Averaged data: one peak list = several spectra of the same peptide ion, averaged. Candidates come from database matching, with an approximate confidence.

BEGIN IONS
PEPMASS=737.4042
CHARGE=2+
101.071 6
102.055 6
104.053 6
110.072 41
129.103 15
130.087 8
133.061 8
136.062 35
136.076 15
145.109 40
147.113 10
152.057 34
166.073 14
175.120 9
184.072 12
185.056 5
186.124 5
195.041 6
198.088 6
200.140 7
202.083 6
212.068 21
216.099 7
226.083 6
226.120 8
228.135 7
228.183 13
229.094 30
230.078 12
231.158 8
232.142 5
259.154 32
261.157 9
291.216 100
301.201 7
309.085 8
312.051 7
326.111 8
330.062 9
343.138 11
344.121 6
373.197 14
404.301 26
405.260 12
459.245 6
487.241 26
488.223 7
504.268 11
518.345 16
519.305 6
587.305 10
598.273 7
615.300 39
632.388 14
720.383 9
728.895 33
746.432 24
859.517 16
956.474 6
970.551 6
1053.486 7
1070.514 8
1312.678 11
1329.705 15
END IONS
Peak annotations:
291.216 y1 +K(+144.10)
404.301 y2 +I
518.345 y3 +N
632.388 y4 +N
746.432 y5 +N
859.517 y6 +L
259.154 b1 +(+144.10)-N
373.197 b2 +N
487.241 b3 +N
615.300 b4 +Q
956.474 b7 +LNN
1070.514 b8 +N
970.551 y7-17
598.273 b4-17
1053.486 b8-17
231.158 a1
459.245 a3
587.305 a4
728.895 parent-17^2+
200.140 int LN-28
228.135 int LN
229.094 int NN
343.138 int NNN
101.071 imm Q
145.109 tag ion
Candidate sequences:
* (+144.10)-NNNQLNNNIK(+144.10) - 0.99
Modifications: an iTRAQ 4-plex tag on the N-terminus and an iTRAQ 4-plex tag on K10
Bond coverage: 9 of 9

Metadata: organism=Plasmodium falciparum. For these spectra the fragmentation method was HCD.